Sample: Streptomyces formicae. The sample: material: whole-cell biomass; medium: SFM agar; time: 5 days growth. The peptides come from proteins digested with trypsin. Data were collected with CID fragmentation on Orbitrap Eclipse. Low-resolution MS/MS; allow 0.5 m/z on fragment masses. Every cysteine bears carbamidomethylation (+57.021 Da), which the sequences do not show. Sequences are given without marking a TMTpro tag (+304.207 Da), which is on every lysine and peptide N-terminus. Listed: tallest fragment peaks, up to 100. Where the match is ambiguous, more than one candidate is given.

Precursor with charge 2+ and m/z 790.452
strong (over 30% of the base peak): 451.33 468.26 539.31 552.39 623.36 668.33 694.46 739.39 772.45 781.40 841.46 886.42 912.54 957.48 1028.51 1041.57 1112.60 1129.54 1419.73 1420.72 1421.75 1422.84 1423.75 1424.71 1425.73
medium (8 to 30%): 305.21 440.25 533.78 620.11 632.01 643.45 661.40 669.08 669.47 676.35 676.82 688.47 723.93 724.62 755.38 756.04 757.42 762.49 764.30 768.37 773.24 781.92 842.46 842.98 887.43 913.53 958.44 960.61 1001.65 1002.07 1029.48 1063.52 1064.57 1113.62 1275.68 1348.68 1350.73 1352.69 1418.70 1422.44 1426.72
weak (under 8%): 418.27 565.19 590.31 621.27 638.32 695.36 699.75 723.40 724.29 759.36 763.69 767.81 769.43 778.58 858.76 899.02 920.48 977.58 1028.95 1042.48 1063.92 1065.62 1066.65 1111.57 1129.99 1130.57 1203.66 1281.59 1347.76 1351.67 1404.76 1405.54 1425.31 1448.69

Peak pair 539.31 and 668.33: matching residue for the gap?
The spacing comes out at 129.02. That corresponds to glutamate (E), residue mass 129.04.

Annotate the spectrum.
451.33 = y1 | 552.39 = y2 | 623.36 = y3 | 694.46 = y4 | 841.46 = y5 | 912.54 = y6 | 1041.57 = y7 | 1112.60 = y8 | 468.26 = b1 | 539.31 = b2 | 668.33 = b3 | 739.39 = b4 | 886.42 = b5 | 957.48 = b6 | 1028.51 = b7 | 1129.54 = b8 | 1111.57 = b8-H2O | 440.25 = a1 | 781.40 = prec-H2O++ | 695.36 = y4 13C | 842.46 = y5 13C | 887.43 = b5 13C | 913.53 = y6 13C | 958.44 = b6 13C | 1042.48 = y7 13C | 1113.62 = y8 13C

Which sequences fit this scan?
YAEAFAATK
Reliability: very strong, 99%